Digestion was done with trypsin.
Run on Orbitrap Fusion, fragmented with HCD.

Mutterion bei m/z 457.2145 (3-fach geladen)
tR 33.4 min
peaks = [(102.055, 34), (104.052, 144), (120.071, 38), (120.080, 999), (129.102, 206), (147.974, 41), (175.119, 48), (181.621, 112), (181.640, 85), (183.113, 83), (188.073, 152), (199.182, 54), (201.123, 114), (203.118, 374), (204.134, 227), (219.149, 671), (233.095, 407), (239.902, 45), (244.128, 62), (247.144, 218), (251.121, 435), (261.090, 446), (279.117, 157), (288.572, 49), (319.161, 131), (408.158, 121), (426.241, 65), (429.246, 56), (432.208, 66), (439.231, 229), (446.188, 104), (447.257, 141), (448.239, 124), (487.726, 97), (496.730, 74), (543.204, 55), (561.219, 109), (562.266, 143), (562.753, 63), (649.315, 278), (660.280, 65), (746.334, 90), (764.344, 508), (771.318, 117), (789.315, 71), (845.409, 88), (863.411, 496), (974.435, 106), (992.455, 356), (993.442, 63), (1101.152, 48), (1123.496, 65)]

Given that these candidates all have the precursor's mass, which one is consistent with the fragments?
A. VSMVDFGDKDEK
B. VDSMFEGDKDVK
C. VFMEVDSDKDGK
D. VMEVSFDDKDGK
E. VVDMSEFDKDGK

C - VFMEVDSDKDGK. Matched b and y ions per candidate: 0 for A, 0 for B, 11 for C, 3 for D and 3 for E.

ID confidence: confident, 99%
Fragment ions: 102.055 is immonium E | 104.052 is immonium M | 120.080 is immonium F | 129.102 is y1-H2O | 204.134 is y2 | 219.149 is a2 | 233.095 is internal ME-CO | 244.128 is internal DK | 247.144 is b2 | 251.121 is internal FM-CO | 261.090 is internal ME | 279.117 is internal FM | 319.161 is y3 | 408.158 is internal FME | 429.246 is y4-H2O | 432.208 is y8²⁺ | 446.188 is internal DSDK | 447.257 is y4 | 487.726 is y9-H2O²⁺ | 496.730 is y9²⁺ | 649.315 is y6 | 746.334 is y7-H2O | 764.344 is y7 | 845.409 is y8-H2O | 863.411 is y8 | 974.435 is y9-H2O | 992.455 is y9 | 1123.496 is y10